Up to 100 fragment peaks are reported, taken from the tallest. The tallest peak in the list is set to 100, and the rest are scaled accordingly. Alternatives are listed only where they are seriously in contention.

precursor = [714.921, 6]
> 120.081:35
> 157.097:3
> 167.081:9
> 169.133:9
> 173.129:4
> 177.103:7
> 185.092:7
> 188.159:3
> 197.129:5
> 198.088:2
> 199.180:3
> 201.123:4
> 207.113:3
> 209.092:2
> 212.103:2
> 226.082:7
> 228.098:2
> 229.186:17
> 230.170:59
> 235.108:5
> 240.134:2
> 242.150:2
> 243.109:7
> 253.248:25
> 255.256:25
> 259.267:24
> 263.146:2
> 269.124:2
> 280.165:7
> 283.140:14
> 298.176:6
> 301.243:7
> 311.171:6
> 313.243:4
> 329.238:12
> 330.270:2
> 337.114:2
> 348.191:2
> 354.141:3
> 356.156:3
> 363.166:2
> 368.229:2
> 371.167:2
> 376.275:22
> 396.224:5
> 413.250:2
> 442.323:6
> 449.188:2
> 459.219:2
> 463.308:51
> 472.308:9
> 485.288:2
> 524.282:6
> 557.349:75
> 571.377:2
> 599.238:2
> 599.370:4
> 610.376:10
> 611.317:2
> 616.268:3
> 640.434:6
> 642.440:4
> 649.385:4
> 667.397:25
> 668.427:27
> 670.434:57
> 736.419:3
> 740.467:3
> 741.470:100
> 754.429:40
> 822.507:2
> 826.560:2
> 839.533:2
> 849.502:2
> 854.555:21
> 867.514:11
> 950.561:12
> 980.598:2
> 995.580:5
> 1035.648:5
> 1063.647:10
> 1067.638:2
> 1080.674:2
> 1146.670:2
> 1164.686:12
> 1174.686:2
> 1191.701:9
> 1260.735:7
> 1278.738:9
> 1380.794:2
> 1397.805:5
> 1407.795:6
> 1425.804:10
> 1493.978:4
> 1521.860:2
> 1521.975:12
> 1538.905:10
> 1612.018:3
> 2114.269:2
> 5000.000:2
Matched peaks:
- 376.275: y_1 +K[TMT6plex]
- 463.308: y_2 +S
- 610.376: y_3 +F
- 667.397: y_4 +G
- 754.429: y_5 +S
- 867.514: y_6 +L
- 980.598: y_7 +L
- 1067.638: y_8 +S
- 1164.686: y_9 +P
- 329.238: b_1 +[TMT6plex]-V
- 442.323: b_2 +L
- 557.349: b_3 +D
- 670.434: b_4 +L
- 741.470: b_5 +A
- 854.555: b_6 +I
- 1521.975: b_10
- 649.385: y_4-18
- 736.419: y_5-18
- 849.502: y_6-18
- 1146.670: y_9-18
- 2114.269: b_16-18
- 301.243: a_1
- 642.440: a_4
- 826.560: a_6
- 1493.978: a_10
- 157.097: PS-28 internal
- 167.081: PS-18 internal
- 169.133: PV-28 internal
- 173.129: LS-28 internal
- 185.092: PS internal
- 197.129: PV internal
- 201.123: LS internal
- 207.113: SF-28 internal
- 235.108: SF internal
- 242.150: QL internal
- 243.109: QN internal
- 280.165: PSL-18 internal
- 283.140: PGQ internal
- 298.176: PSL internal
- 311.171: PVN internal
- 348.191: SFL internal
- 363.166: QSF internal
- 371.167: QNQ internal
- 396.224: PGQL internal
- 472.308: NK[TMT6plex] internal
- 524.282: PGQLQ internal
- 571.377: VNK[TMT6plex] internal
- 611.317: PGQLQS internal
- 668.427: PVNK[TMT6plex] internal
- 822.507: PVNK[TMT6plex]PG internal
- 120.081: imm. F
- 230.170: tag ion
Best hit: [TMT6plex]-VLDLAIPVNK[TMT6plex]PGQLQSFLLSGTQNQPSLLSGFSK[TMT6plex]
How sure: strong
Alternatives: none in contention
Formula: C187[13C]12H326N45[15N]3O55
Calculated mass: 4283.4502 Da
Matched intensity: 73%
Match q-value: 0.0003
Measured neutral mass: 4283.482 Da
Order not shown by the fragments: P7-K10, P11-Q25

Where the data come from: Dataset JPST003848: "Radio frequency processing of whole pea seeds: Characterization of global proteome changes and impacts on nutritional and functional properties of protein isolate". This one is from Lathyrus oleraceus subsp. oleraceus. Sample details: material: seed protein isolate. Digestion enzyme: trypsin. MS instrument: Q Exactive.